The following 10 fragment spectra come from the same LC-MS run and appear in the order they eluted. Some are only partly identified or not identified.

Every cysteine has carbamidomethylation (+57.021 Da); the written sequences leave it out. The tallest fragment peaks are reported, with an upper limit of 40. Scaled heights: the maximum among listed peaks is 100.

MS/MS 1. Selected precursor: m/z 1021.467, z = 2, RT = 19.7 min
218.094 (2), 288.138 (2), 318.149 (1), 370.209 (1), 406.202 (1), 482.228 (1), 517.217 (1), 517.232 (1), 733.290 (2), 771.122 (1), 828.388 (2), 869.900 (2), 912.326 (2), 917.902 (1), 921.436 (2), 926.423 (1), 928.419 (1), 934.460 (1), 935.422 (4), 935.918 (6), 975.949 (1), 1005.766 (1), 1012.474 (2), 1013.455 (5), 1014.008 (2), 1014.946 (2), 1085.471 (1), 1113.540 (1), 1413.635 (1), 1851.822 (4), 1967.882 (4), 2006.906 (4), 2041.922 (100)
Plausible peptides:
  EDTCARPTPGAGAQIETNPG (possible)
Peak labels: 517.23 (y5) | 733.29 (b6) | 869.90 (b17-NH3++) | 926.42 (b18-H2O++) | 935.42 (b18++) | 935.92 (b18++ isotope) | 1012.47 (parent-H2O++) | 1085.47 (b10) | 1851.82 (b18-H2O) | 2041.92 (parent)

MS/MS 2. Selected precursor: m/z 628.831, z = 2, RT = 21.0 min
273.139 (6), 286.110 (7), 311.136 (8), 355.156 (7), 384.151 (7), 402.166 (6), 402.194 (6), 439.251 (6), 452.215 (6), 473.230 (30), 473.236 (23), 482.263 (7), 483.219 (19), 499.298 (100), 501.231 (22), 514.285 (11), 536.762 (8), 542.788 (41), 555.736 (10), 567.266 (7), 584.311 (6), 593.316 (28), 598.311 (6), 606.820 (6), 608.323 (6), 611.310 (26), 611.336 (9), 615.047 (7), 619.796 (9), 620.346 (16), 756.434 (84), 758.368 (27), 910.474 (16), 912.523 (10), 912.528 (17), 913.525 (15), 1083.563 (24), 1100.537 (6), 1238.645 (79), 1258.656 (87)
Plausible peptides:
  ATGDGVKEPLNR (confident)
Mods: none; Elemental formula: C52H89N17O19; Source protein: Outer membrane protein (CCNA_03609, A0A0H3CCM9); Position in protein: 382-393; Order not shown by the fragments: K7-E8, P9-R12
Peak labels: 384.15 (b5-H2O) | 402.17 (b5) | 473.24 (a6) | 483.22 (b6-H2O) | 499.30 (y4) | 501.23 (b6) | 514.29 (y9++) | 542.79 (y10++) | 584.31 (y11-H2O++) | 593.32 (y11++) | 611.31 (b7-H2O) | 756.43 (y6) | 758.37 (b8) | 912.53 (y8) | 913.53 (y8 isotope)

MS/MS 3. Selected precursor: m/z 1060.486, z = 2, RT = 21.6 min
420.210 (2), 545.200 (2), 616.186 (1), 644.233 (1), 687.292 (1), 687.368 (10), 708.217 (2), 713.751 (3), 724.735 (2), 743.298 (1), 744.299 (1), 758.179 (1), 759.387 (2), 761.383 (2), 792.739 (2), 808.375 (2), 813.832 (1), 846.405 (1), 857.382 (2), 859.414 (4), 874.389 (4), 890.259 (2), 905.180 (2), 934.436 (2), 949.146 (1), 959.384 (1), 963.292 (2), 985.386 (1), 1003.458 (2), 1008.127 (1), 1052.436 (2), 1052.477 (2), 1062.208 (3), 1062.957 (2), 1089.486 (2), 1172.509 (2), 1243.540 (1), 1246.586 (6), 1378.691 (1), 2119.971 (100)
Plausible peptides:
  GGGNSDTATIQSTAGDPGLN(+0.98)SAK (likely)
Peak labels: 420.21 (y4) | 687.37 (y7) | 743.30 (b9-H2O) | 859.41 (y9) | 874.39 (b10) | 1003.46 (y21++) | 1089.49 (b12) | 1172.51 (b13-H2O) | 1243.54 (b14-H2O) | 1246.59 (y13) | 2119.97 (parent)

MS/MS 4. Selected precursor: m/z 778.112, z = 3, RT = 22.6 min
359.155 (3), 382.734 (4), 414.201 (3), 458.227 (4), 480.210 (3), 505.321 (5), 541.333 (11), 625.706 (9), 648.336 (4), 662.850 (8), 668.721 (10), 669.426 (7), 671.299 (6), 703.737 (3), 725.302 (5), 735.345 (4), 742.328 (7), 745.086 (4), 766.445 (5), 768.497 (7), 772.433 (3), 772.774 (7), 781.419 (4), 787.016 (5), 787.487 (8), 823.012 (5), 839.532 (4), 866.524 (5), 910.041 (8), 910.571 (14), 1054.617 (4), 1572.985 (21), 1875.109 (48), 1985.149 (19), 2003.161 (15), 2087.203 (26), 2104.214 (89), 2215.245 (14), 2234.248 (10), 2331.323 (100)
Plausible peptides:
  VQ(+0.98)TQGSSAPAKPAVVAAVKPVTPK (possible)
  VQTQ(+0.98)GSSAPAKPAVVAAVKPVTPK (unlikely)
The peaks do not settle the modification site.
Peak labels under the best match: 359.16 (int(Q(+0.98)TQ)) | 458.23 (b4) | 505.32 (y10++) | 541.33 (y5) | 669.43 (y6) | 671.30 (b7-H2O) | 742.33 (b8-H2O) | 745.09 (y23+++) | 768.50 (y7) | 772.43 (parent-NH3+++) | 772.77 (parent-NH3+++ isotope) | 839.53 (y8) | 910.57 (y9) | 1572.99 (y16) | 1875.11 (y20) | 1985.15 (y21-H2O) | 2003.16 (y21) | 2087.20 (y22-NH3) | 2104.21 (y22) | 2215.25 (y23-H2O)

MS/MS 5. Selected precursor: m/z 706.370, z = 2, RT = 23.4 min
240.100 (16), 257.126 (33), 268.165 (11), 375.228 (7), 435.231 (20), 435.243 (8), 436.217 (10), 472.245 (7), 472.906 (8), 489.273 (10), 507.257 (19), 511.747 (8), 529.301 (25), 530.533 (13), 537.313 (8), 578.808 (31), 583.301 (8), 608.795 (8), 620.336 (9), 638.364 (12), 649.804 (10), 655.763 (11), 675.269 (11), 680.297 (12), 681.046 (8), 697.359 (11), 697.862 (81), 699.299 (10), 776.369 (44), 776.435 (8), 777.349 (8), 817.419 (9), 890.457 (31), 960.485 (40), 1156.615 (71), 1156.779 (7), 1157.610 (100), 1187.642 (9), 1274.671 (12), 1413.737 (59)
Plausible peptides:
  HSSALVNVN(+0.98)GSIGR (possible)
  HSSALVN(+0.98)VNGSIGR (unlikely)
The peaks do not settle the modification site.
Peak labels under the best match: 472.25 (y5-NH3) | 489.27 (y5) | 697.36 (parent-H2O++) | 697.86 (parent-NH3++) | 817.42 (y8) | 1187.64 (y12) | 1274.67 (y13)

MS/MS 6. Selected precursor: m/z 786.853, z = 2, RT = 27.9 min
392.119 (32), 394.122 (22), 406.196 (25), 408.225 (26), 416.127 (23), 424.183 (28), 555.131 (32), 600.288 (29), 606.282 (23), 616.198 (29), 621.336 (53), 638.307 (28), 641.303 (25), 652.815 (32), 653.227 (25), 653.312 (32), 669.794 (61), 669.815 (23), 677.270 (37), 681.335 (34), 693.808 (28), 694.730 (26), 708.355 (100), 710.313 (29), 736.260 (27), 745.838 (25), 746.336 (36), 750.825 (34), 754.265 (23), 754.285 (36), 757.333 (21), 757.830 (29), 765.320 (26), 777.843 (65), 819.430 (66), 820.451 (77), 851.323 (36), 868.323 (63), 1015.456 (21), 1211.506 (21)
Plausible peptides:
  FSQDM(+15.99)Q(+0.98)PTNVFGGK (unlikely)
  FSQ(+0.98)DM(+15.99)QPTNVFGGK (unlikely)
The peaks do not settle the modification site.
Peak labels under the best match: 408.23 (y4) | 621.34 (y6) | 669.79 (y12++) | 736.26 (b6-H2O) | 754.27 (b6) | 777.84 (parent-H2O++) | 819.43 (y8) | 851.32 (b7)

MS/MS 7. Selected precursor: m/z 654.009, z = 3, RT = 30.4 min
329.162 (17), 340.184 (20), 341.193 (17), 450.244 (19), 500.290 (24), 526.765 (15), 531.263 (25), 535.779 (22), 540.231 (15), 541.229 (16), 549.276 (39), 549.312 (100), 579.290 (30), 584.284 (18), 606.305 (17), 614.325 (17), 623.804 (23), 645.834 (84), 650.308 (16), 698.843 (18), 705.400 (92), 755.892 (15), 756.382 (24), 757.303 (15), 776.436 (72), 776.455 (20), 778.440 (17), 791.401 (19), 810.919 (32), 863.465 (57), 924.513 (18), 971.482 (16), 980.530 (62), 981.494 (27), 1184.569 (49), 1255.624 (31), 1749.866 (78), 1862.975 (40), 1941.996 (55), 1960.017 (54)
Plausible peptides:
  PLEAEKSDNLSAGVVFQR (probable)
Mods: none; Elemental formula: C85H138N24O29; Source protein: TonB-dependent outer membrane receptor (CCNA_01738, A0A0H3C848); Position in protein: 558-575; Order not shown by the fragments: A4-L10, G13-V14, F16-R18
Peak labels: 340.18 (b3) | 450.24 (y3) | 549.28 (b10++) | 549.31 (y4) | 584.28 (b11-NH3++) | 705.40 (y6) | 755.89 (b15++) | 776.44 (y7) | 810.92 (y15++) | 863.47 (y8) | 1184.57 (b11) | 1255.62 (b12) | 1749.87 (y16) | 1862.98 (y17)

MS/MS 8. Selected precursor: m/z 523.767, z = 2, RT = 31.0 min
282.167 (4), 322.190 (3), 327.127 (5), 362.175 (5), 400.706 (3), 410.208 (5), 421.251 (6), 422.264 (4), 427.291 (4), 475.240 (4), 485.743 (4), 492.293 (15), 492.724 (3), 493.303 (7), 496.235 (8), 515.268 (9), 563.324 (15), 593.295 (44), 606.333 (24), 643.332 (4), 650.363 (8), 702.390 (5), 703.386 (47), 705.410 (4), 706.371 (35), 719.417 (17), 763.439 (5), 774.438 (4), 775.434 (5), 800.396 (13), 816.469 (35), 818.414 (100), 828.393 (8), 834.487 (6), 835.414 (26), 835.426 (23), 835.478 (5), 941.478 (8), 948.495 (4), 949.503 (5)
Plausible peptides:
  DLDGT(-18.01)AAVFR (probable)
Mods: dehydration on T5; Elemental formula: C46H71N13O15; Source protein: TonB-dependent receptor (CCNA_02048, A0A0H3C9P0); Position in protein: 259-268; Order not shown by the fragments: D1-L2, G4-T5, F9-R10
Peak labels: 282.17 (y5++) | 322.19 (y2) | 327.13 (int(DGT(-18.01)A)) | 400.71 (y8-H2O++) | 421.25 (y3) | 492.29 (y4) | 563.32 (y5) | 703.39 (y7) | 800.40 (y8-H2O) | 818.41 (y8)

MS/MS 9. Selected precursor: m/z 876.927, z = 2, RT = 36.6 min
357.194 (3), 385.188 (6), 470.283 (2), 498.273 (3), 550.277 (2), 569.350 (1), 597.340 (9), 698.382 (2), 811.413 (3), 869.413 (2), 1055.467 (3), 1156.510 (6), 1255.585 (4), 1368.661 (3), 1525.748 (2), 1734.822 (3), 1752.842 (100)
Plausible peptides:
  MPGVLVTDFNQ(+0.98)GTTSGK (possible)
  MPGVLVTDFN(+0.98)QGTTSGK (unlikely)
The peaks do not settle the modification site.
Source protein: TonB-dependent receptor (CCNA_01859, A0A0H3C8C8); Position in protein: 83-99
Peak labels under the best match: 357.19 (a4) | 385.19 (b4) | 498.27 (b5) | 550.28 (y6) | 569.35 (a6) | 597.34 (b6) | 698.38 (b7) | 811.41 (y16++) | 1055.47 (y10) | 1156.51 (y11) | 1255.59 (y12) | 1368.66 (y13) | 1752.84 (parent)

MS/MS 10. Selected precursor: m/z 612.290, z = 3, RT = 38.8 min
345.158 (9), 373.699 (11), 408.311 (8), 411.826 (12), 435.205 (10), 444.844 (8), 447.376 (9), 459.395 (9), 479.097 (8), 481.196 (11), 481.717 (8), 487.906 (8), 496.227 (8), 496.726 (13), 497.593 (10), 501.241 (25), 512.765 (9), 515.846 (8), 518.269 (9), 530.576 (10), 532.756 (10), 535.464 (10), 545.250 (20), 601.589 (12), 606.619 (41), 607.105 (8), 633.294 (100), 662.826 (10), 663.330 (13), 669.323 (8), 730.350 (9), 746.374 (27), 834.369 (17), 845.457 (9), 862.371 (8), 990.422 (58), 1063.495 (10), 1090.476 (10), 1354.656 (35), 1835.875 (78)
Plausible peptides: unidentified

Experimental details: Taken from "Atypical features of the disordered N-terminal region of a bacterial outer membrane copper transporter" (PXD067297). The biological source of the sample is Caulobacter vibrioides NA1000. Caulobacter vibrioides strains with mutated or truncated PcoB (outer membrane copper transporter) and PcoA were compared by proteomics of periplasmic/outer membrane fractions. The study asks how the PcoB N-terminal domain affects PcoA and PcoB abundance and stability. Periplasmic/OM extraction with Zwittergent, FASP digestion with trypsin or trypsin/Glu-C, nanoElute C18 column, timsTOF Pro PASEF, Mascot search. Recorded for this sample: strain: NA1000; medium: PYE. Digestion was done with trypsin. Run on timsTOF Pro.